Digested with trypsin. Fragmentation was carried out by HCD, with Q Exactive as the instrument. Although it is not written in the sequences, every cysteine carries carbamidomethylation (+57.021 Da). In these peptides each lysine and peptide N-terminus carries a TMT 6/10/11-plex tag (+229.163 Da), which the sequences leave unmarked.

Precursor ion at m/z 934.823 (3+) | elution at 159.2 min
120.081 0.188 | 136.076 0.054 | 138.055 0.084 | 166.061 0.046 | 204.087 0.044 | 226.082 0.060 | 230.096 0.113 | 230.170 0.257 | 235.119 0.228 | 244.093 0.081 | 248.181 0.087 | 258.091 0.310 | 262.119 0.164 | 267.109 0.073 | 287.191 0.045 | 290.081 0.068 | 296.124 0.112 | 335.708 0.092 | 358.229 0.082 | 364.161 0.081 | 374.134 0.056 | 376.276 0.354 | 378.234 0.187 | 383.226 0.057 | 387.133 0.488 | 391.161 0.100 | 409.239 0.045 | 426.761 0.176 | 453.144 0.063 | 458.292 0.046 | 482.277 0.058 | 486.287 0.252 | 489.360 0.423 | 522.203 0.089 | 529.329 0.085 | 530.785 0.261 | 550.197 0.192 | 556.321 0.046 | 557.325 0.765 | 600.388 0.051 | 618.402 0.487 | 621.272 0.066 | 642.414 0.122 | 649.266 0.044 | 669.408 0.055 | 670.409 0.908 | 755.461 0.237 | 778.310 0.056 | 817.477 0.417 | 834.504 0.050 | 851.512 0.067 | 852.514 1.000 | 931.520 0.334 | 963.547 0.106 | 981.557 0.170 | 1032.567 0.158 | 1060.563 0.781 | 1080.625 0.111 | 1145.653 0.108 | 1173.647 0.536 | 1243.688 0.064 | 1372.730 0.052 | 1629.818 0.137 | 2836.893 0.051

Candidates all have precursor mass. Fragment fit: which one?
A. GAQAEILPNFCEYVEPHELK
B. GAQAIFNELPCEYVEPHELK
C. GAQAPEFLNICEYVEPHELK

Select B (GAQAIFNELPCEYVEPHELK). Looking at matched b and y ions, we get 15 for A, 21 for B and 15 for C.

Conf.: near certain, 99%
Assignments: {"120.081": "imm. F", "136.076": "imm. Y", "226.082": "internal NE-18", "230.096": "internal PC-28", "230.170": "whole tag", "235.119": "internal PH", "244.093": "internal NE", "258.091": "internal PC", "262.119": "internal FN", "267.109": "internal HE", "287.191": "b1", "290.081": "internal CE", "358.229": "b2", "364.161": "internal EPH", "376.276": "y1", "378.234": "y4^2", "387.133": "internal PCE", "391.161": "internal FNE", "426.761": "y5^2", "453.144": "internal CEY", "458.292": "a3", "482.277": "y6-18^2", "486.287": "b3", "489.360": "y2", "529.329": "a4", "550.197": "internal PCEY", "557.325": "b4", "600.388": "y3-18", "618.402": "y3", "642.414": "a5", "649.266": "internal PCEYV", "670.409": "b5", "755.461": "y4", "778.310": "internal PCEYVE", "817.477": "b6", "834.504": "y5-18", "852.514": "y5", "931.520": "b7", "963.547": "y6-18", "981.557": "y6", "1032.567": "a8", "1060.563": "b8", "1080.625": "y7", "1145.653": "a9", "1173.647": "b9", "1243.688": "y8", "1372.730": "y9", "1629.818": "y11"}